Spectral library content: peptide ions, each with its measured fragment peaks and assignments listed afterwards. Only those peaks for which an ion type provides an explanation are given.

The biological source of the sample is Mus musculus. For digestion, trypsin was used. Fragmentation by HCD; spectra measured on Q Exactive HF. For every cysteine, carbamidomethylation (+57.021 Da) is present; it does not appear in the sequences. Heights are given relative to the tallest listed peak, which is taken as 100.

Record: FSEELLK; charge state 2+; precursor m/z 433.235
120.081	100	immonium F
129.102	10	y1-H2O
130.086	7	y1-NH3
147.112	11	y1
189.087	2	int SE-CO
199.071	1	int SE-H2O
207.112	9	a2
215.138	4	int EL-CO
217.080	6	int SE
235.106	2	b2
243.134	2	int EL
259.091	4	int EE
260.196	8	y2
328.113	2	int SEE-H2O
346.124	13	int SEE
354.165	2	int EEL-H2O
372.176	3	int EEL
373.280	4	y3
459.209	6	int SEEL
484.311	1	y4-H2O
502.320	3	y4
613.353	1	y5-H2O
631.366	6	y5
700.386	1	y6-H2O
718.396	17	y6
P(correct): 0.99